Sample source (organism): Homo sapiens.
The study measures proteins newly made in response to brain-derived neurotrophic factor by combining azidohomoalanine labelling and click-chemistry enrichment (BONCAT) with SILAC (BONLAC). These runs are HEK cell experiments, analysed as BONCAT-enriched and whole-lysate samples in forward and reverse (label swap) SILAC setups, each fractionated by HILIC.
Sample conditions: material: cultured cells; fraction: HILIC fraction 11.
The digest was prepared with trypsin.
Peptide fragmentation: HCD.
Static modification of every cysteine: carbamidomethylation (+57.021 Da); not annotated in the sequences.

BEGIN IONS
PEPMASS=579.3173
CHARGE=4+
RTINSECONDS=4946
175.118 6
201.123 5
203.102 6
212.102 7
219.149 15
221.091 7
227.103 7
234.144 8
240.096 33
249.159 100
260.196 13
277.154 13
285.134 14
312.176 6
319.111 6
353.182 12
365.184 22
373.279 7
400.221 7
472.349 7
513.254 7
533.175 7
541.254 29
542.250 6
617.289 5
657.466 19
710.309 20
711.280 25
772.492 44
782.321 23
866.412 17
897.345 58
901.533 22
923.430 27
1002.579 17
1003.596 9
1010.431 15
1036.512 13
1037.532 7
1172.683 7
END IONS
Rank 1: LYGAQFHPEVGLTEN[Deamidated]GKVILK [90%]
PTMs: deamidation on N15 | Chemical formula: C107H168N26O31 | From protein: GMP synthase [glutamine-hydrolyzing] (GMPS, P49915) | Protein positions: 184-204 | Organism: Homo sapiens | Precursor neutral mass: 2313.240 Da | Residues the ladder does not order: L1-Y2, G3-V10, G11-L12, G16-K17, L20-K21
Peak identities:
  249.159 a2
  260.196 y2
  277.154 b2
  373.279 y3
  400.221 internal N[Deamidated]GKV
  472.349 y4
  657.466 y6
  772.492 y7
  901.533 y8
  1002.579 y9
  1172.683 y11